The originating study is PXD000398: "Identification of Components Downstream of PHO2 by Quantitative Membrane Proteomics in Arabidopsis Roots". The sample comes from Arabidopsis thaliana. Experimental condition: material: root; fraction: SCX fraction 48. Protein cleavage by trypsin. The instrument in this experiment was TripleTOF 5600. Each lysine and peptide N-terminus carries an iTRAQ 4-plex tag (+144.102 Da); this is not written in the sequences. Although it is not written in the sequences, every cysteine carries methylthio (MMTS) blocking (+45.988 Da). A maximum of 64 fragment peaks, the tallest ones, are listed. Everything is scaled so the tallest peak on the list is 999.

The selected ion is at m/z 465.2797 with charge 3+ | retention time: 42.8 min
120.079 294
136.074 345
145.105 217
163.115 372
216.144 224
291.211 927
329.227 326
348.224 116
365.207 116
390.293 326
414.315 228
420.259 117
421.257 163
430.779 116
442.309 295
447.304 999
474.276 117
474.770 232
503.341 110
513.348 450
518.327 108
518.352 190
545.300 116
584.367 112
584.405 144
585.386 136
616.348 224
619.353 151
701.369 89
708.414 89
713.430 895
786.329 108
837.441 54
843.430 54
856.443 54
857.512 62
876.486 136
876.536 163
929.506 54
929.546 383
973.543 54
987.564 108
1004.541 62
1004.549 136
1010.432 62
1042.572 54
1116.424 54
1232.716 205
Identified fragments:
m/z 291.211: y1 +K
m/z 447.304: y3 +GV
m/z 518.352: y4 +A
m/z 216.144: b1 +A
m/z 329.227: b2 +L
m/z 442.309: b3 +I
m/z 513.348: b4 +A
m/z 713.430: b6 +AE
m/z 876.486: b7 +Y
m/z 1004.549: b9 +AG
m/z 929.506: b8-18
m/z 414.315: a3
m/z 136.074: immonium Y
Top hit: ALIAAEYAGVK, probability 99%
Modifications: only the fixed ones | Theoretical neutral mass: 1392.8220 Da | Mass error: -3.4 ppm | Explained intensity: 51% | Backbone bonds with an ion: 9 of 10 | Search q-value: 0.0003 | Observed mass: 1392.817 Da | Order not shown by the fragments: A5-E6